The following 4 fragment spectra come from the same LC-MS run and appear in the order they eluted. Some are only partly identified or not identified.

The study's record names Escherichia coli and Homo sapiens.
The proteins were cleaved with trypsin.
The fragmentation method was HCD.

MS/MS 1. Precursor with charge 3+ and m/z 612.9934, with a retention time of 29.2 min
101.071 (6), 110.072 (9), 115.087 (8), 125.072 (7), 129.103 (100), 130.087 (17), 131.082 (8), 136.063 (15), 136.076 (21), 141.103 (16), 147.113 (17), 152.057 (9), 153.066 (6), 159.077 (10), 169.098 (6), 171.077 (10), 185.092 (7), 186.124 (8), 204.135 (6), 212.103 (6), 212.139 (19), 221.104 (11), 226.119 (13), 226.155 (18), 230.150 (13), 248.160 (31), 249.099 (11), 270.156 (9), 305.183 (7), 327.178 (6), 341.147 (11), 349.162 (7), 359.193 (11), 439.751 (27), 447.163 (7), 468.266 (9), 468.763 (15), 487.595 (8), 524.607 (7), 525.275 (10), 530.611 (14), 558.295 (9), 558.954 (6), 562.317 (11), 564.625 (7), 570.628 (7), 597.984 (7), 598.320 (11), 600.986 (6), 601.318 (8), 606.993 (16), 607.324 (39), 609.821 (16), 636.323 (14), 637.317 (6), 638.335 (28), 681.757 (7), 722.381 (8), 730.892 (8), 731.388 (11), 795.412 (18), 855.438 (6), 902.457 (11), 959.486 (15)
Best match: RRPENPKPQDGK[Carbamidomethyl]ETK, probability 45%; or RRPENPKPQD[Carbamidomethyl]GKETK, probability 15%; or RRPENPK[Carbamidomethyl]PQDGKETK, probability 10%
These differ only in where the modification sits.
Assignments under the best match:
101.071 6 imm. Q
110.072 9 unknown
115.087 8 unknown
125.072 7 unknown
129.103 100 y(1)-H2O
130.087 17 y(1)-NH3
131.082 8 unknown
136.063 15 unknown
136.076 21 unknown
141.103 16 unknown
147.113 17 y(1)
152.057 9 unknown
153.066 6 unknown
159.077 10 unknown
169.098 6 unknown
171.077 10 unknown
185.092 7 unknown
186.124 8 unknown
204.135 6 unknown
212.103 6 unknown
212.139 19 unknown
221.104 11 unknown
226.119 13 unknown
226.155 18 unknown
230.150 13 y(2)-H2O
248.160 31 y(2)
249.099 11 unknown
270.156 9 b(4)++
305.183 7 unknown
327.178 6 b(5)++
341.147 11 internal-PEN
349.162 7 unknown
359.193 11 y(3)-H2O
439.751 27 b(7)++
447.163 7 unknown
468.266 9 unknown
468.763 15 unknown
487.595 8 unknown
524.607 7 unknown
525.275 10 unknown
530.611 14 unknown
558.295 9 unknown
558.954 6 unknown
562.317 11 y(4)
564.625 7 unknown
570.628 7 unknown
597.984 7 unknown
598.320 11 unknown
600.986 6 unknown
601.318 8 unknown
606.993 16 prec-H2O+++
607.324 39 prec-NH3+++
609.821 16 b(10)++
636.323 14 b(5)-NH3
637.317 6 unknown
638.335 28 b(11)++
681.757 7 unknown
722.381 8 b(12)-NH3++
730.892 8 b(12)++
731.388 11 b(12)++ isotope
795.412 18 b(13)++
855.438 6 unknown
902.457 11 unknown
959.486 15 y(8)

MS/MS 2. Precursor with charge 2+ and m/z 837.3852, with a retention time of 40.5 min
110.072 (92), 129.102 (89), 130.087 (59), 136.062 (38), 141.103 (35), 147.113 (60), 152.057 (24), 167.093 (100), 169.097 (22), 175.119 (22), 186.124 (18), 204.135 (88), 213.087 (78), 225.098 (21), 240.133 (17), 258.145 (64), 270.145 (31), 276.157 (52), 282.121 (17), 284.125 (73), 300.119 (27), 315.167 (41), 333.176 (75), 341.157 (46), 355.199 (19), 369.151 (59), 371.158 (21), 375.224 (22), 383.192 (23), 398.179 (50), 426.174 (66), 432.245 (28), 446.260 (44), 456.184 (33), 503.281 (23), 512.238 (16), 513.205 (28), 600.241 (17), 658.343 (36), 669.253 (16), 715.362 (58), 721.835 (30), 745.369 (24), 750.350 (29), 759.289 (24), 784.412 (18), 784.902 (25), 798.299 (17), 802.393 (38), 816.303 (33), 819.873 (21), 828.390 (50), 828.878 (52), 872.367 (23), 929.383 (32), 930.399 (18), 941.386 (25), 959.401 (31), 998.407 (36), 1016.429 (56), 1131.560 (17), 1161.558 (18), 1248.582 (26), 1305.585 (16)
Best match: unidentified

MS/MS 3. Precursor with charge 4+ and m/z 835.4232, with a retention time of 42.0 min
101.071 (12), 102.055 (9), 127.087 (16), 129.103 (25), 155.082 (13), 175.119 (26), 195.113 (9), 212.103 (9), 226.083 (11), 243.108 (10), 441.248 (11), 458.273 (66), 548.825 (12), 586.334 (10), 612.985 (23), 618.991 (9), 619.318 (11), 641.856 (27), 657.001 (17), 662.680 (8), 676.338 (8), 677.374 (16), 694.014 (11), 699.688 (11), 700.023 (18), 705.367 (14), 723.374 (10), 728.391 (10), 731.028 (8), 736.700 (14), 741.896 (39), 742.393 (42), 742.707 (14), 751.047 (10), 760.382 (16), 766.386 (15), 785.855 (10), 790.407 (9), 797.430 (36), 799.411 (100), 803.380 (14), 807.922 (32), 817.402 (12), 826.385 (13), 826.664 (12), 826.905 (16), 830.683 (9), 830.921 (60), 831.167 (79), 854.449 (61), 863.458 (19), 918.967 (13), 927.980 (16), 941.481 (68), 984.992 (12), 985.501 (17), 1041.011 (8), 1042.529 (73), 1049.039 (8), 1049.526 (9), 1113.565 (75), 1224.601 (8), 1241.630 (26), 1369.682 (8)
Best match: GPPRPRPAPAVGEAEDKENQQATSGPNQPSVR via the M+1 peak, probability 75%; or GPPRPRPAPAVGEAEDKEN[Deamidated]QQATSGPNQPSVR, probability 10%
A deamidated peptide is hard to tell from a heavier isotope of the unmodified one.
Species: Homo sapiens
Assignments under the best match:
101.071 12 imm. Q
102.055 9 imm. E
127.087 16 a(2)
129.103 25 unknown
155.082 13 b(2)
175.119 26 y(1)
195.113 9 internal-PP
212.103 9 internal-PN
226.083 11 unknown
243.108 10 internal-NQ
441.248 11 y(4)-NH3
458.273 66 y(4)
548.825 12 b(11)++
586.334 10 y(5)
612.985 23 unknown
618.991 9 b(18)+++
619.318 11 unknown
641.856 27 b(13)++
657.001 17 b(19)+++
662.680 8 unknown
676.338 8 y(13)-H2O++
677.374 16 b(14)++
694.014 11 unknown
699.688 11 b(20)+++
700.023 18 b(20)+++ isotope
705.367 14 unknown
723.374 10 unknown
728.391 10 unknown
731.028 8 unknown
736.700 14 unknown
741.896 39 b(15)++
742.393 42 b(15)++ isotope
742.707 14 unknown
751.047 10 unknown
760.382 16 unknown
766.386 15 unknown
785.855 10 unknown
790.407 9 b(16)-H2O++
797.430 36 y(7)
799.411 100 b(16)++
803.380 14 unknown
807.922 32 unknown
817.402 12 unknown
826.385 13 unknown
826.664 12 unknown
826.905 16 unknown
830.683 9 unknown
830.921 60 prec-NH3++++
831.167 79 prec-NH3++++ isotope
854.449 61 y(8)
863.458 19 b(17)++
918.967 13 b(18)-H2O++
927.980 16 b(18)++
941.481 68 y(9)
984.992 12 b(19)++
985.501 17 b(19)++ isotope
1041.011 8 unknown
1042.529 73 y(10)
1049.039 8 b(20)++
1049.526 9 unknown
1113.565 75 y(11)
1224.601 8 y(12)-NH3
1241.630 26 y(12)
1369.682 8 y(13)

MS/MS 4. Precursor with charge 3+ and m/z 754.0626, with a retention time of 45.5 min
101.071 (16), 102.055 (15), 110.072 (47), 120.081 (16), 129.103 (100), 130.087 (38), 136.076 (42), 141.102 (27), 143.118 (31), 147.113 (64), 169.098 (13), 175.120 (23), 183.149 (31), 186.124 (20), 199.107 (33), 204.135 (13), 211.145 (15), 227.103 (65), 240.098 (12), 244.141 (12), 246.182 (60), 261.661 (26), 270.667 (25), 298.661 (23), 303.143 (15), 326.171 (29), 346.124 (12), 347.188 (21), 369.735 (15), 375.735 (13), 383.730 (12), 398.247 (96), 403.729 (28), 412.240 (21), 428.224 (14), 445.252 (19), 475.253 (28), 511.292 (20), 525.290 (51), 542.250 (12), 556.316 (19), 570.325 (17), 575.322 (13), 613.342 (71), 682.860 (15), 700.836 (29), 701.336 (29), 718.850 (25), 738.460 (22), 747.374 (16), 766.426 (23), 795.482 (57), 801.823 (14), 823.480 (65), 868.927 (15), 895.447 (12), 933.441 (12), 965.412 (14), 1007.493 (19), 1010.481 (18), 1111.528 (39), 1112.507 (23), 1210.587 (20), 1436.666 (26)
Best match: RSPSK[Carboxymethyl]PLPEVTDEYKNDVK, probability 40%
Assignments:
101.071 16 unknown
102.055 15 imm. E
110.072 47 unknown
120.081 16 unknown
129.103 100 y(1)-H2O
130.087 38 y(1)-NH3
136.076 42 imm. Y
141.102 27 unknown
143.118 31 unknown
147.113 64 y(1)
169.098 13 unknown
175.120 23 unknown
183.149 31 unknown
186.124 20 unknown
199.107 33 unknown
204.135 13 unknown
211.145 15 unknown
227.103 65 unknown
240.098 12 unknown
244.141 12 b(2)
246.182 60 y(2)
261.661 26 unknown
270.667 25 unknown
298.661 23 b(5)-H2O++
303.143 15 unknown
326.171 29 internal-PEV
346.124 12 internal-TDE
347.188 21 b(6)-H2O++
369.735 15 unknown
375.735 13 unknown
383.730 12 unknown
398.247 96 unknown
403.729 28 b(7)-H2O++
412.240 21 unknown
428.224 14 b(4)
445.252 19 unknown
475.253 28 y(4)
511.292 20 unknown
525.290 51 unknown
542.250 12 internal-PEVTD
556.316 19 unknown
570.325 17 unknown
575.322 13 b(10)++
613.342 71 unknown
682.860 15 unknown
700.836 29 unknown
701.336 29 unknown
718.850 25 y(12)++
738.460 22 unknown
747.374 16 unknown
766.426 23 unknown
795.482 57 unknown
801.823 14 unknown
823.480 65 unknown
868.927 15 unknown
895.447 12 y(7)
933.441 12 unknown
965.412 14 unknown
1007.493 19 unknown
1010.481 18 y(8)
1111.528 39 y(9)
1112.507 23 unknown
1210.587 20 y(10)
1436.666 26 unknown